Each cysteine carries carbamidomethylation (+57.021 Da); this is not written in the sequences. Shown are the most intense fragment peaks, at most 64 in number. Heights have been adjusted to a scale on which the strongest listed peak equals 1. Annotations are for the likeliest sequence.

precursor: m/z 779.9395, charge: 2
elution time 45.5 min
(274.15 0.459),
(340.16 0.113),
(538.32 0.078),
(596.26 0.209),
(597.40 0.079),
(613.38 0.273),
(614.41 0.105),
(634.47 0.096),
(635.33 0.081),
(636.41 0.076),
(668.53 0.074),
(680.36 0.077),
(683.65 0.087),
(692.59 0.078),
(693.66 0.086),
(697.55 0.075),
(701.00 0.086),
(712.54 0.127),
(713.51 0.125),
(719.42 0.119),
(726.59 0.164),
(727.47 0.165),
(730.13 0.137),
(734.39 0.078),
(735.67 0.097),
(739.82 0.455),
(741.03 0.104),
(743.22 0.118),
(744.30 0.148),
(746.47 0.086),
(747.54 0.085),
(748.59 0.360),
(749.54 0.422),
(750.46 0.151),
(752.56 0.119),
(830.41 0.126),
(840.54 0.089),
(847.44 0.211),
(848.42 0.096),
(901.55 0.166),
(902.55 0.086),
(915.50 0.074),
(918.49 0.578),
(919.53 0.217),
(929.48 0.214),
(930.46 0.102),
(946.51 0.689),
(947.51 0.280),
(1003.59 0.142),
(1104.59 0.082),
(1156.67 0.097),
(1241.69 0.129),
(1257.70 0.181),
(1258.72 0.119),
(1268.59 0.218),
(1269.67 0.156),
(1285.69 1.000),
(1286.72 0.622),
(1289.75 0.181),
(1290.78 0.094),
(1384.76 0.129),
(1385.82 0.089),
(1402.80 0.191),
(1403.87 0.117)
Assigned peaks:
y2 274.15
b6-H2O 538.32
y5 613.38
y5+i 614.41
y6 712.54
b7 719.42
b8-NH3 830.41
y7 840.54
b8 847.44
b8+i 848.42
a9 918.49
b9-NH3 929.48
b9-NH3+i 930.46
b9 946.51
b9+i 947.51
y8 1003.59
y9 1104.59
b11 1156.67
a12 1257.70
b12-NH3 1268.59
b12-NH3+i 1269.67
b12 1285.69
b12+i 1286.72
y12 1289.75
y12+i 1290.78
b13 1384.76
b13+i 1385.82
y13 1402.80
y13+i 1403.87
Peptide: RIGGATYQVPIEVR
ID confidence: confident
Modified residues: none
Molecular formula: C69H115N21O20
Theoretical neutral mass: 1557.8627 Da
Intensity explained: 59%
Bonds covered: 10 of 13
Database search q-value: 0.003
Observed mass: 1557.864 Da
Order not shown by the fragments: G3-A5, P10-I11

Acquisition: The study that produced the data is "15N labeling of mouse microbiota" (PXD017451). Sample details: organism: Mus musculus gut microbiota; material: stool; treatment: 15N-labelled diet; mixture: labelled sample plus unlabelled day 0 reference. The protein sample was treated with trypsin for digestion. MS/MS on LTQ Orbitrap Elite, fragmentation by CID. Low-resolution MS/MS; allow 0.5 m/z on fragment masses.